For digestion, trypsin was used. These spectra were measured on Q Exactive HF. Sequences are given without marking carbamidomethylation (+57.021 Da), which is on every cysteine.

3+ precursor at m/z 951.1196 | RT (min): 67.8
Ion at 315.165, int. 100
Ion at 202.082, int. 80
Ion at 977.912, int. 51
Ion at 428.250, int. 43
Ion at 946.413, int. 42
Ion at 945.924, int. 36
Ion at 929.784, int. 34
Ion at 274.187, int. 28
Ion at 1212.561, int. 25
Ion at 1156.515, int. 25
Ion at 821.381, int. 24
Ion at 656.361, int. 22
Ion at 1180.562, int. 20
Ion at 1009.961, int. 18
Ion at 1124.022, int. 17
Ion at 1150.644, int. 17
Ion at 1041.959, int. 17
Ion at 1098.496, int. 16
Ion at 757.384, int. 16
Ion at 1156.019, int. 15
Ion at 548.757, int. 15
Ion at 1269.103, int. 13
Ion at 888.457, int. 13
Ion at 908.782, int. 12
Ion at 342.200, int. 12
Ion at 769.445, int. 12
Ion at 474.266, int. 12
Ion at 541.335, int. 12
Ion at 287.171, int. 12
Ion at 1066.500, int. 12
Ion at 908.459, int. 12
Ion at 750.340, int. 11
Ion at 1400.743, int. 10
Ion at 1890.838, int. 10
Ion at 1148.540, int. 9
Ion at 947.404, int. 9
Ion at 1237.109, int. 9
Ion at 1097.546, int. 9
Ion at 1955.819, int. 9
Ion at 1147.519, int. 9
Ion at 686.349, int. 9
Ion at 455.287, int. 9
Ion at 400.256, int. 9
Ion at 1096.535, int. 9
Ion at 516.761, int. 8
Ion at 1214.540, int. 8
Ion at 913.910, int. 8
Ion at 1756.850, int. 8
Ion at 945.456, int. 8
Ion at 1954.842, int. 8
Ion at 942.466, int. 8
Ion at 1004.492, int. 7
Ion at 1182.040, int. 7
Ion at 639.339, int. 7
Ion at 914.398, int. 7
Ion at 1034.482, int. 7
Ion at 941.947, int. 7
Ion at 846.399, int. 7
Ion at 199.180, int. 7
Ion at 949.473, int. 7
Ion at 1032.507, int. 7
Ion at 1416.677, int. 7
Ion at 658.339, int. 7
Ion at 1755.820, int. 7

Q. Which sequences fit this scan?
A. SNIILDIKPWDDETDM[Oxidation]KAM[Oxidation]EAEVR
Confidence in the match: very strong, 99%

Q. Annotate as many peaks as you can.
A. {"y2": 274.187, "y4": 474.266, "y6": 750.340, "y7": 821.381, "y8": 949.473, "y9++": 548.757, "y16++": 977.912, "y17++": 1041.959, "y18++": 1098.496, "y19++": 1156.019, "y20++": 1212.561, "y21++": 1269.103, "y21+++": 846.399, "b2": 202.082, "b3": 315.165, "b4": 428.250, "b5": 541.335, "b6": 656.361, "b7": 769.445, "b15": 1755.820, "y6-CH4SO": 686.349, "y7-CH4SO": 757.384, "y9-CH4SO": 1032.507, "y9-CH4SO++": 516.761, "y17-CH4SO++": 1009.961, "y18-CH4SO++": 1066.500, "y20-CH4SO++": 1180.562, "b6-NH3": 639.339, "a3": 287.171, "a4": 400.256, "prec-CH4SO+++": 929.784, "prec-NH3+++": 945.456, "int ILD": 342.200, "int IILD": 455.287, "y19++ 13C": 1156.515}